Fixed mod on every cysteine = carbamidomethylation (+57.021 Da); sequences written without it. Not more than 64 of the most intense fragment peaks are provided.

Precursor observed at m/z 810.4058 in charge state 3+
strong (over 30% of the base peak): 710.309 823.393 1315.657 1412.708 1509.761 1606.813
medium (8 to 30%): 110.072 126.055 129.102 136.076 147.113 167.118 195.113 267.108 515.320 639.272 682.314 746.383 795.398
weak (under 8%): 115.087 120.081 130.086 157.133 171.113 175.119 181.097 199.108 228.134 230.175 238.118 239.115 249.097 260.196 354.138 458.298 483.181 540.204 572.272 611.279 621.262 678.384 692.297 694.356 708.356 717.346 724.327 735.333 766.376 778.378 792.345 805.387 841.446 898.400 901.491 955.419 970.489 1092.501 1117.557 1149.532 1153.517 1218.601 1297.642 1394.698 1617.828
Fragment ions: 110.072 -> imm(H); 120.081 -> imm(F); 129.102 -> y1-H2O; 130.086 -> y1-NH3; 136.076 -> imm(Y); 147.113 -> y1; 167.118 -> int PP-CO; 171.113 -> int VA; 181.097 -> int PT-H2O; 195.113 -> int PP; 199.108 -> int PT; 228.134 -> int GVA; 239.115 -> a2; 249.097 -> b2-H2O; 260.196 -> y2; 267.108 -> b2; 354.138 -> b3; 458.298 -> y4; 483.181 -> b4; 515.320 -> y5; 540.204 -> b5; 572.272 -> int PPTFE; 611.279 -> a6; 621.262 -> b6-H2O; 639.272 -> b6; 678.384 -> y6; 682.314 -> a7; 692.297 -> b7-H2O; 710.309 -> b7; 735.333 -> int PPTFEY; 746.383 -> y13-H2O 2+; 795.398 -> y14-NH3 2+; 805.387 -> b8-H2O; 823.393 -> b8; 841.446 -> y7; 970.489 -> y8; 1117.557 -> y9; 1218.601 -> y10; 1297.642 -> y11-H2O; 1315.657 -> y11; 1394.698 -> y12-H2O; 1412.708 -> y12; 1509.761 -> y13; 1606.813 -> y14
Peptide call: HESEGVAIPPPPTFEYYGPTIK, probability 99%
PTMs: none | Chemical formula: C114H165N25O34 | Precursor error: +0.2 ppm | Intensity explained: 88% | Stretches of unproven order: H1-E2, P19-T20

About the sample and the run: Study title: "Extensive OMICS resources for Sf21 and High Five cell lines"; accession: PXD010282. The study's record names Spodoptera frugiperda and Trichoplusia ni. The sample: strain: Sf21; material: cells; extract: tryptic peptides, high pH reversed-phase prefractionated; method: MaxQuant Andromeda peak list, HCD FTMS. Proteolysis was carried out with trypsin. Multiply charged fragments may be listed at their singly charged m/z, since the data were charge-deconvoluted.